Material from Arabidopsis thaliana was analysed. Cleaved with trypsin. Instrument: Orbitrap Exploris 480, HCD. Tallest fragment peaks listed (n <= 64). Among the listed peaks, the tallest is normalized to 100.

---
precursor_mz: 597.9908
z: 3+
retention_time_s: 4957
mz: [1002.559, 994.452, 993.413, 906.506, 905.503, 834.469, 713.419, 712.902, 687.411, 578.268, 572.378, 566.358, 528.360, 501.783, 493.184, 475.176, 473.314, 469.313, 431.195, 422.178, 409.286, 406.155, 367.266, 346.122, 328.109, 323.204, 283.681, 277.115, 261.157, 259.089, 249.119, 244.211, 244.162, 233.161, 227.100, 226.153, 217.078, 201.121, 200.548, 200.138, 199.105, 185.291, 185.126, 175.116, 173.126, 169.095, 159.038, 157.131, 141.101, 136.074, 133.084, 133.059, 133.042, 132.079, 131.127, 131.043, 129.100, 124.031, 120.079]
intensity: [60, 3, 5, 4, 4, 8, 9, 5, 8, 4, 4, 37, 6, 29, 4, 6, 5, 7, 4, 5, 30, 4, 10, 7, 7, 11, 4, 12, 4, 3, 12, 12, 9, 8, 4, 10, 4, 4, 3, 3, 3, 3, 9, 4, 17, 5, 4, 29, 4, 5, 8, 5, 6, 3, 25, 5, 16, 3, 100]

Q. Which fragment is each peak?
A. 175.116 = y1 | 473.314 = y4 | 572.378 = y5 | 687.411 = y6 | 834.469 = y7 | 905.503 = y8 | 1002.559 = y9 | 501.783 = y9++ | 185.126 = b2 | 157.131 = a2 | 141.101 = int PA-CO | 169.095 = int PA | 173.126 = int SI-CO | 201.121 = int SI | 217.078 = int ES | 233.161 = int LF-CO | 249.119 = int FE-CO | 259.089 = int EE | 261.157 = int LF | 277.115 = int FE | 328.109 = int EES-H2O | 346.122 = int EES | 406.155 = int FEE | 493.184 = int FEES | 120.079 = imm. F | 906.506 = y8 iso1

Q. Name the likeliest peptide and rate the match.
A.
1. ALFEESIPAFDVLGKR, 0.99

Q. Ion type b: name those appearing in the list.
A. b2.

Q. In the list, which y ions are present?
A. y1, y4, y5, y6, y7, y8 and y9.

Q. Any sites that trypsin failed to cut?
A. 1 found, after K15.